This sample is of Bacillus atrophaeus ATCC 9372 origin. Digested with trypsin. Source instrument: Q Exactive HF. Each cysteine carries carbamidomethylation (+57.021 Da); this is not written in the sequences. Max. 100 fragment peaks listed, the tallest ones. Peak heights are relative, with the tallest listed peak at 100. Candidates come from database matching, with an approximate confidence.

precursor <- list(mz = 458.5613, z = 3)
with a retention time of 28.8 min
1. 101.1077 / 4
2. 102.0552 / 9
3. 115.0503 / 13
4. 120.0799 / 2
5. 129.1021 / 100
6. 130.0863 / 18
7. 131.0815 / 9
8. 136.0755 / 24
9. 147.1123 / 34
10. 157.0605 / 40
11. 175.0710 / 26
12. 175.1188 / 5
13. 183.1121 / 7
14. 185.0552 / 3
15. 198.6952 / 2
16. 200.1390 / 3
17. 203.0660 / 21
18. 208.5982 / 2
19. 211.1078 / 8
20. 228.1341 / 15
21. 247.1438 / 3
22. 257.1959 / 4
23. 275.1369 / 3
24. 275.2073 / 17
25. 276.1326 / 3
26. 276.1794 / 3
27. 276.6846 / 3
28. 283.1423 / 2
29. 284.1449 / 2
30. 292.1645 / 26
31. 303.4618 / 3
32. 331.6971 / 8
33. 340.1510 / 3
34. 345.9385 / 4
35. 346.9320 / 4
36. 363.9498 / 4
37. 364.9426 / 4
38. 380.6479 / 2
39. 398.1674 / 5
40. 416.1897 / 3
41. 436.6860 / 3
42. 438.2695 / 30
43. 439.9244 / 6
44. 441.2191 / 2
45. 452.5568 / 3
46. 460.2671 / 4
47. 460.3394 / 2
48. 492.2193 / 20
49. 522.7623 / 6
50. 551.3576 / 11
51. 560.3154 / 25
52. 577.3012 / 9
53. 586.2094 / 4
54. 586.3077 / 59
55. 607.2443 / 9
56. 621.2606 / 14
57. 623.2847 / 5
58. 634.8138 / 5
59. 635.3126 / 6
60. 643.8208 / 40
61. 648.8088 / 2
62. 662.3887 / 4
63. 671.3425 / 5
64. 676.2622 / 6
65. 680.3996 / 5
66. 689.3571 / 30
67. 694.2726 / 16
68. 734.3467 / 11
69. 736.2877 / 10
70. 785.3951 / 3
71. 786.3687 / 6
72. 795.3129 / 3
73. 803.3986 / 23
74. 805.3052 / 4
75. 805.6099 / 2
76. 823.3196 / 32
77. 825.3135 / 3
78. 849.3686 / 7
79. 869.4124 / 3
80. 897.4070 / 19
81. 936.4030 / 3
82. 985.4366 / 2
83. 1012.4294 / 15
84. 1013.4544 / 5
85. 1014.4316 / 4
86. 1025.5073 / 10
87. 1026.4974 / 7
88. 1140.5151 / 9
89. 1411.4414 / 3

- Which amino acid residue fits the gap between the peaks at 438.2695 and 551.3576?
  The gap amounts to 113.0881; the matching residue is leucine or isoleucine (L/I) at residue mass 113.0841.

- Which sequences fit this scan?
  {"SDGRYDEIYKK": 0.99}

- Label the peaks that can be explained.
  101.1077 [K immonium], 102.0552 [E immonium], 129.1021 [y1-H2O], 130.0863 [y1-NH3], 136.0755 [Y immonium], 147.1123 [y1], 175.0710 [a2], 185.0552 [b2-H2O], 203.0660 [b2], 208.5982 [b4(2+)], 257.1959 [y2-H2O], 275.2073 [y2], 276.1794 [y4(2+)], 292.1645 [int. YK], 331.6971 [y5-H2O(2+)], 416.1897 [b4], 438.2695 [y3], 452.5568 [precursor-H2O(3+)], 492.2193 [int. DGRY], 551.3576 [y4], 577.3012 [y9-H2O(2+)], 586.3077 [y9(2+)], 634.8138 [y10-H2O(2+)], 635.3126 [y10-NH3(2+)], 643.8208 [y10(2+)], 662.3887 [y5-H2O], 676.2622 [b6-H2O], 680.3996 [y5], 694.2726 [b6], 805.3052 [b7-H2O], 823.3196 [b7], 936.4030 [b8]